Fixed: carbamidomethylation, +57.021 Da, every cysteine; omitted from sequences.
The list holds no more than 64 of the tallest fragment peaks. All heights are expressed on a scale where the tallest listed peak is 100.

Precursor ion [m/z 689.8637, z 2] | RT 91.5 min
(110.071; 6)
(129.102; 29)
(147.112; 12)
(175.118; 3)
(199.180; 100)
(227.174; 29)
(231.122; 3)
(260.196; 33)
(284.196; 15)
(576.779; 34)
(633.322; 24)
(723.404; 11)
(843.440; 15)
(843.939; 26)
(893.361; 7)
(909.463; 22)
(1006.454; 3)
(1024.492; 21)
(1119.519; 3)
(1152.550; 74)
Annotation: 147.112 is y(1)+, 260.196 is y(2)+, 723.404 is y(6)+, 909.463 is y(8)+, 1024.492 is y(9)+, 1152.550 is y(11)+, 576.779 is y(11)++, 633.322 is y(12)++, 227.174 is b(2)+, 284.196 is b(3)+, 1119.519 is b(11)+, 129.102 is y(1)-H2O+, 199.180 is a(2)+
Best candidate: LLGADGEYGKDLK
Confidence in the match: very high
Mods: none; Theoretical neutral mass: 1377.7140 Da; Mass error: -0.8 ppm; Share of listed intensity explained: 86%; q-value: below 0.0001; Order not shown by the fragments: G6-E7, Y8-D11

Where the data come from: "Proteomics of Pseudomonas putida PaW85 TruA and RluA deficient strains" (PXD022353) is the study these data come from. Species: Pseudomonas putida KT2440. Sample details: strain: PaW85 (KT2440 isogenic); material: whole cells; genotype: rluA deletion; medium: M9 glucose + casamino acids; time: mid-log phase. Proteolysis: trypsin. Acquired on LTQ Orbitrap XL.